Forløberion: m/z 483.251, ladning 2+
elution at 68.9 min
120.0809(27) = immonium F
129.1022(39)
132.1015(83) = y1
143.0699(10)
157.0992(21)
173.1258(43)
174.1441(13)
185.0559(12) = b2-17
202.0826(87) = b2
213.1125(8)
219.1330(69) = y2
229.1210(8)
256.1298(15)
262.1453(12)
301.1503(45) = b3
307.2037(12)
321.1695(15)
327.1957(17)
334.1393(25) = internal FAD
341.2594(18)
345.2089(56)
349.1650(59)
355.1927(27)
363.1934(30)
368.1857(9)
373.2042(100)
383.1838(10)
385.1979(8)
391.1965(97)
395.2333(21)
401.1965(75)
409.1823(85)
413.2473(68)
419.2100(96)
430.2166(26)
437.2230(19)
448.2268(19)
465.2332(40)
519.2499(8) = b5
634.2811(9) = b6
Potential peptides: {"SNVFADLSL": "99%"}
Mods: none
Formula: C43H68N10O15
Matched intensity: 25%
Bond coverage: 6 of 8
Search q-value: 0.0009
Measured neutral mass: 964.487 Da
Specificity: one end was not made by the enzyme
Stretches of unproven order: S1-N2, F4-A5

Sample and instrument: Digestion was done with trypsin.